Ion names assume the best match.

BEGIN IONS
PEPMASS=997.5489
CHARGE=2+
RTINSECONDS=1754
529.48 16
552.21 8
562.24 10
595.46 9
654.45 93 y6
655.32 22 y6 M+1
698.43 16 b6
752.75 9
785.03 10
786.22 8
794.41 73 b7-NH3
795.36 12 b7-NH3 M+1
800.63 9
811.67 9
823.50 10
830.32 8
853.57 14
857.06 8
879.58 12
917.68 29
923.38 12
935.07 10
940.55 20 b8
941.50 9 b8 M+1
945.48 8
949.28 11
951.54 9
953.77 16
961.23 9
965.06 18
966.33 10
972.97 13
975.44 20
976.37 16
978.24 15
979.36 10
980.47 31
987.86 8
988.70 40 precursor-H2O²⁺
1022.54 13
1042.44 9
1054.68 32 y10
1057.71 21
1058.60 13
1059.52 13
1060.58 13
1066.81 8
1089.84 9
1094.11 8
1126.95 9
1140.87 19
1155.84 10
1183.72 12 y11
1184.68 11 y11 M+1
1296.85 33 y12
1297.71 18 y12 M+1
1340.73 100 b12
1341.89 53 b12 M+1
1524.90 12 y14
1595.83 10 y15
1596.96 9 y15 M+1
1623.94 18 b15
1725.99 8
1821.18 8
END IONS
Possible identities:
1. LREAVELEATVEPSVPVR, fairly high
Molecular formula: C87H148N24O29
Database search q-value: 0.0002
Protein: Anion exchange protein (SLC4A1, Q2Z1P9)
Residues: 263-280
Taxon: Equus caballus
Measured neutral mass: 1993.083 Da
Order not shown by the fragments: L1-E3, V5-E6, A9-E12, P13-V15, P16-R18

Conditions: Taxonomy: Equus caballus. Protease for the digest: trypsin. Data acquired on Orbitrap Fusion. Expect fragment mass errors of up to 0.5 m/z.